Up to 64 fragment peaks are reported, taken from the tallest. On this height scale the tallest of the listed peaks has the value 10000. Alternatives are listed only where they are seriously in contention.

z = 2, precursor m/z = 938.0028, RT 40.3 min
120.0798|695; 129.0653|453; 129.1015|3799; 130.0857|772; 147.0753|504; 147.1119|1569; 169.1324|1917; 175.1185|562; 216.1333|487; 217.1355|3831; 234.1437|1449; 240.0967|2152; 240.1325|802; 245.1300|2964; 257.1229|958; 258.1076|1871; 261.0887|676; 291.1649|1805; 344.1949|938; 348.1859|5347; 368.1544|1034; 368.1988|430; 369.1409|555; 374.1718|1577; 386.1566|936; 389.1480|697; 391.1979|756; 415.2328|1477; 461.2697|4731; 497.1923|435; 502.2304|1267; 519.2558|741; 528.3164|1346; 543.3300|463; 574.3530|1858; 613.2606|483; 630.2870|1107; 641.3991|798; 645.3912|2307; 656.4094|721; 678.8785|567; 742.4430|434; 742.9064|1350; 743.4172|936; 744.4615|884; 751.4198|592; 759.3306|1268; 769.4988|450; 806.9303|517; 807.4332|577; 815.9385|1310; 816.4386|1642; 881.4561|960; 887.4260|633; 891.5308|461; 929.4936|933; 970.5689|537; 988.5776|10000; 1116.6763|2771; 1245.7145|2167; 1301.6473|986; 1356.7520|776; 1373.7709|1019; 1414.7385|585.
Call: LMEQQEKPFVAILGGSK 0.99
PTMs: none
Chemical formula: C84H139N21O25S
Monoisotopic mass: 1873.9972 Da
Mass error: -3.3 ppm
Matched intensity: 86%
Bond coverage: 16 of 16
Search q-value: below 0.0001
Order not shown by the fragments: none
Fragment annotation:
- 147.1119: y_1
- 234.1437: y_2
- 291.1649: y_3
- 348.1859: y_4
- 461.2697: y_5
- 574.3530: y_6
- 645.3912: y_7
- 744.4615: y_8
- 891.5308: y_9
- 988.5776: y_10
- 1116.6763: y_11
- 1245.7145: y_12
- 1373.7709: y_13
- 751.4198: y_14++
- 815.9385: y_15++
- 881.4561: y_16++
- 245.1300: b_2
- 374.1718: b_3
- 502.2304: b_4
- 630.2870: b_5
- 759.3306: b_6
- 887.4260: b_7
- 1301.6473: b_11
- 1414.7385: b_12
- 129.1015: y_1-H2O
- 130.0857: y_1-NH3
- 216.1333: y_2-H2O
- 970.5689: y_10-H2O
- 1356.7520: y_13-NH3
- 678.8785: y_13-NH3++
- 742.9064: y_14-NH3++
- 806.9303: y_15-H2O++
- 807.4332: y_15-NH3++
- 613.2606: b_5-NH3
- 217.1355: a_2
- 929.4936: precursor-NH3++
- 240.0967: int(EQ-H2O)
- 257.1229: int(QQ)
- 258.1076: int(EQ)
- 261.0887: int(ME)
- 344.1949: int(PFV)
- 389.1480: int(MEQ)
- 415.2328: int(PFVA)
- 528.3164: int(PFVAI)
- 641.3991: int(PFVAIL)
- 120.0798: imm. F
- 816.4386: y_15++ iso1

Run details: The sample was digested using trypsin. Spectra were recorded on Orbitrap Exploris 480 using HCD fragmentation.